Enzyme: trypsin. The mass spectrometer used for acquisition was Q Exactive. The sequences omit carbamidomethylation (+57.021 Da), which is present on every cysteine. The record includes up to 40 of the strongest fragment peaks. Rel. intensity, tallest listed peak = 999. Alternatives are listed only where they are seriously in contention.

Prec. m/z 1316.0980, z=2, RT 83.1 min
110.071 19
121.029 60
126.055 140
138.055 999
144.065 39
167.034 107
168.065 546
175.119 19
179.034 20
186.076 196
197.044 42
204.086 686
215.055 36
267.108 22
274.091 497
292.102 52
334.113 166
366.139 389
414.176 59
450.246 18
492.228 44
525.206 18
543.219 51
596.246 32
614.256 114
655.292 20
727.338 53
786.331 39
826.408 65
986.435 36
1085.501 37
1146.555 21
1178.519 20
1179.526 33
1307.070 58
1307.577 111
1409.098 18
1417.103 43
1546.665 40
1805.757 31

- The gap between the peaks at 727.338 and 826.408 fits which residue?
  The two peaks differ by 99.070; this matches valine (V), residue mass 99.068.

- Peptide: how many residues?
  22 residues in total.

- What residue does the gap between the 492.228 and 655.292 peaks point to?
  The gap amounts to 163.064; the matching residue is tyrosine (Y) at residue mass 163.063.

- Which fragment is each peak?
  492.23: y4; 655.29: y5; 786.33: y6; 1546.67: y13; 1805.76: y15; 414.18: b3; 543.22: b4; 614.26: b5; 727.34: b6; 826.41: b7; 986.44: b8; 1085.50: b9; 1178.52: b20^2; 525.21: b4-18; 596.25: b5-18; 1307.07: p-18^2; 1307.58: p-17^2; 110.07: H immonium

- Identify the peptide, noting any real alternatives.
  #1 EFHEAIVCVGMDKSEIMYTDEK: 0.99

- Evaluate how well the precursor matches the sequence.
  Calc. m/z 1316.0924, error +4.2 ppm.

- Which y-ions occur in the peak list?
  y4, y5, y6, y13 and y15.